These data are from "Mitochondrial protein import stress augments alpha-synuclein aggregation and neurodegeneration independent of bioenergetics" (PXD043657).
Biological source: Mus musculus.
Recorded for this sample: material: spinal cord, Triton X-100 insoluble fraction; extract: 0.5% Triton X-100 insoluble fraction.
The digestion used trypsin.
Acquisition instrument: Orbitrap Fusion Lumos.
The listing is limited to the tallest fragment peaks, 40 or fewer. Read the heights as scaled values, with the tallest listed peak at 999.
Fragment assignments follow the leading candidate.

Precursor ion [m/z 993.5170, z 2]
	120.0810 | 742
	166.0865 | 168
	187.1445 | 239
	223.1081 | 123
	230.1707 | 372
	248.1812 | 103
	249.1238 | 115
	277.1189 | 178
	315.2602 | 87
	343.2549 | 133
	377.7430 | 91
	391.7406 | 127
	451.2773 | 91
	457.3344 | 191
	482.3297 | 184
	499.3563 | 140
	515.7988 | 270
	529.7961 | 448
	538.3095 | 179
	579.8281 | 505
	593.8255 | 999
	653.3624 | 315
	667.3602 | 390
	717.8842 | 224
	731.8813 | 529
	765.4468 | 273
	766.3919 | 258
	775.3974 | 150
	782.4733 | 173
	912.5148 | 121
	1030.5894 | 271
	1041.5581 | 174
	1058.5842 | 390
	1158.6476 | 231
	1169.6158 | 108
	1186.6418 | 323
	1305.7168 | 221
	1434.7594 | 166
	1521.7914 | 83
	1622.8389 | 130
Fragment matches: 120.0810 = immonium F | 166.0865 = y1 | 223.1081 = y2 | 230.1707 = tag ion | 249.1238 = EF-CO internal | 277.1189 = EF internal | 315.2602 = a1 | 343.2549 = b1 | 482.3297 = b2-NH3 | 499.3563 = b2 | 529.7961 = b7²⁺ | 593.8255 = b8²⁺ | 667.3602 = b9²⁺ | 731.8813 = b10²⁺ | 765.4468 = b5-NH3 | 766.3919 = b11-H2O²⁺ | 775.3974 = b11²⁺ | 782.4733 = b5 | 912.5148 = b6-NH3 | 1030.5894 = a7 | 1041.5581 = b7-NH3 | 1058.5842 = b7 | 1158.6476 = a8 | 1169.6158 = b8-NH3 | 1186.6418 = b8
Call: [TMT6plex]-IRPGEFEQFESTIGF - secure
Modifications: a TMT 6/10/11-plex tag on the N-terminus
Formula: C89[13C]4H137N20[15N]O27
Monoisotopic mass: 1985.0097 Da
Bonds covered: 10 of 14
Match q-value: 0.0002
Order taken from the database: P3-E5, F6-E7, T12-I13